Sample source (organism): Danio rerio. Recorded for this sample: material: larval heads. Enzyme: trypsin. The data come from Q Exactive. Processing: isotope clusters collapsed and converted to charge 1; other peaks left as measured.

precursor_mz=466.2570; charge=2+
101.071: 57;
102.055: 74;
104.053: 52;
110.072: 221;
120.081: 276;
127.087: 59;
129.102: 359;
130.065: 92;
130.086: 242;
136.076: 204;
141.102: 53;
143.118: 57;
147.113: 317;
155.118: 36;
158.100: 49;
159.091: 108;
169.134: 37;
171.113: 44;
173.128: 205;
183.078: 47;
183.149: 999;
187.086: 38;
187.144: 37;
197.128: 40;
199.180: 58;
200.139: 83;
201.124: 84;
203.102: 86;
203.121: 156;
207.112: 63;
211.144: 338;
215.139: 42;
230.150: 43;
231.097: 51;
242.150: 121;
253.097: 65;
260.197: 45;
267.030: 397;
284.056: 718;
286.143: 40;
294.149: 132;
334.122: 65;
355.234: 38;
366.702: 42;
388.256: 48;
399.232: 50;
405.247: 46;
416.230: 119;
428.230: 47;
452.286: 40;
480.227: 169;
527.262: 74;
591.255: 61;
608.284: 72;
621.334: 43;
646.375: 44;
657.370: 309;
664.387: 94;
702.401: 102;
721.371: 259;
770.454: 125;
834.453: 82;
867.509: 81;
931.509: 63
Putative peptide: PIIQWM(ox)K (near certain)
Modifications: oxidation on M6
Elemental formula: C44H70N10O10S
Calculated mass: 930.4997 Da
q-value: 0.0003
Protein: Titin isoform X1 (ttn.2, A0AC58GHF7)
Protein positions: 26291-26297
Taxon: Danio rerio
Precursor neutral mass: 930.499 Da
Fragment assignments:
147.113	y1
294.149	y2
480.227	y3
608.284	y4
721.371	y5
834.453	y6
211.144	b2
452.286	b4
129.102	y1-H2O
130.086	y1-NH3
230.150	y2-CH4SO
416.230	y3-CH4SO
591.255	y4-NH3
657.370	y5-CH4SO
770.454	y6-CH4SO
621.334	b5-NH3
183.149	a2
931.509	prec
355.234	int. IIQ
428.230	int. IQW
101.071	immonium Q
104.053	immonium M
159.091	immonium W